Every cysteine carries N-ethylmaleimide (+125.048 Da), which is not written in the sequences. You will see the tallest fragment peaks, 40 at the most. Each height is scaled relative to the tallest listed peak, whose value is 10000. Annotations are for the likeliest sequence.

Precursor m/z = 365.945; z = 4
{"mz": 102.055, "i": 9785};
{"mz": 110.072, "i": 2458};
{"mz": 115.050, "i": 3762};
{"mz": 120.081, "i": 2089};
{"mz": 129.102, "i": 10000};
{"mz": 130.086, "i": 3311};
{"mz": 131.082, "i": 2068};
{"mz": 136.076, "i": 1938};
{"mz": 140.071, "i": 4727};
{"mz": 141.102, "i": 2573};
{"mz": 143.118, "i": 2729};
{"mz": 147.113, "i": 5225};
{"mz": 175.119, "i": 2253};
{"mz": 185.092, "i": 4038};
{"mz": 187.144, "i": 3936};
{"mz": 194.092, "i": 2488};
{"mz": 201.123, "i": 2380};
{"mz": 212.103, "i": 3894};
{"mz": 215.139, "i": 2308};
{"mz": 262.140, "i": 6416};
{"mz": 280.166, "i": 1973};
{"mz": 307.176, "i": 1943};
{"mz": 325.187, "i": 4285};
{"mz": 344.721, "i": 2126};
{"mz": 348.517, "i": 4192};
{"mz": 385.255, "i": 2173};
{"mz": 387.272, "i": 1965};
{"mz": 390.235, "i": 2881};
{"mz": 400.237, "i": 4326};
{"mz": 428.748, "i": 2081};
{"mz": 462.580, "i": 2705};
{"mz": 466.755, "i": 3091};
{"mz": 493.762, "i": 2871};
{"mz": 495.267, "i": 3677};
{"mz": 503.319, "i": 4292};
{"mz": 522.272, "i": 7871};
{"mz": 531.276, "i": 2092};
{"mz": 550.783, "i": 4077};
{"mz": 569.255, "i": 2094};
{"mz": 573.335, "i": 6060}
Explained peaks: 147.113 -> y1; 262.140 -> y2; 390.235 -> y3; 503.319 -> y4; 495.267 -> y7^2+; 129.102 -> y1-H2O; 130.086 -> y1-NH3; 428.748 -> y6-H2O^2+; 550.783 -> y8-H2O^2+; 212.103 -> b2-H2O; 325.187 -> b3-H2O; 569.255 -> b5-H2O; 102.055 -> imm. E
Plausible peptides: {"QTIEDEK(+114.04)LKDK": 0.98}
Explained intensity: 43% | Observed mass: 1459.751 Da

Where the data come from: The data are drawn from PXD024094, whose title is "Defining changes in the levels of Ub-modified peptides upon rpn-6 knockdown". Source species: Caenorhabditis elegans. The sample: material: whole worms; genotype: wild type; time: day 5 of adulthood; extract: diGly (K-ε-GG) peptide enrichment; treatment: vector RNAi (control). Enzymatic digestion was performed using trypsin. Fragment spectra were generated by HCD and measured on Q Exactive HF.